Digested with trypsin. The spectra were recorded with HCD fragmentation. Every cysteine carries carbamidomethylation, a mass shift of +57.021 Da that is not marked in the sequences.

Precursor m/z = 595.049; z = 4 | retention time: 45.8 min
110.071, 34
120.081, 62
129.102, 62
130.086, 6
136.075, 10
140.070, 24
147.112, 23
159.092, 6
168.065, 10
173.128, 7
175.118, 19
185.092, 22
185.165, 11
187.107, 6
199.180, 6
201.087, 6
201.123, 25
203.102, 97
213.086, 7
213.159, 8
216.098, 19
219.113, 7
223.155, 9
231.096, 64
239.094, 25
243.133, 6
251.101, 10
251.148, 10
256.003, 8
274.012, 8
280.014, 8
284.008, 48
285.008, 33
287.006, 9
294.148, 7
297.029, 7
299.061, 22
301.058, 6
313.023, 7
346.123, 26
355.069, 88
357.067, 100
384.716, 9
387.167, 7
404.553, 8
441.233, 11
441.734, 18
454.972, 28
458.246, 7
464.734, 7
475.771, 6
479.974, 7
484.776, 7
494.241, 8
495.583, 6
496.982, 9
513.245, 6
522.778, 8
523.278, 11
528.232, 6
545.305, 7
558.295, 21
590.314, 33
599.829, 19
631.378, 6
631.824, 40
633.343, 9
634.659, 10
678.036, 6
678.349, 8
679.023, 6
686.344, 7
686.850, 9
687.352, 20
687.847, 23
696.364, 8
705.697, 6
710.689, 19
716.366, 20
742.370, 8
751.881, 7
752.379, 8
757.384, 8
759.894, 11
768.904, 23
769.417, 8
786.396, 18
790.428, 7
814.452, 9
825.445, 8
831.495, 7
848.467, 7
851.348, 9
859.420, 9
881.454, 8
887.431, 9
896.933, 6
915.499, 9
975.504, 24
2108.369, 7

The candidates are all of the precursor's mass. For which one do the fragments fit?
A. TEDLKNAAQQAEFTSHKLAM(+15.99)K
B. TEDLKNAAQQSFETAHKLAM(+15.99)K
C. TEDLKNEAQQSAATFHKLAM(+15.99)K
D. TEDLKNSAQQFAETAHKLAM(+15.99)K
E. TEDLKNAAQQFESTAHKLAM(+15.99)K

D: TEDLKNSAQQFAETAHKLAM(+15.99)K. b and y ion matches: 6 for A, 9 for B, 6 for C, 14 for D and 8 for E.

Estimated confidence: secure
Fragment annotation: {"a2": 203.102, "b2": 231.096, "immonium F": 120.081, "y1-H2O": 129.102, "y11++": 631.824, "immonium H": 110.071, "b3": 346.123, "y1": 147.112, "y10++": 558.295, "y19+++": 716.366, "y12-NH3++": 687.352, "y11-CH4SO++": 599.829, "y14-H2O++": 786.396, "y13++": 759.894, "y12-H2O++": 686.850, "y8": 915.499, "y7": 814.452, "b8": 859.420, "y16-NH3++": 887.431, "b9++": 494.241, "y9++": 522.778, "b2-H2O": 213.086, "y2": 294.148, "y1-NH3": 130.086, "y18+++": 678.036}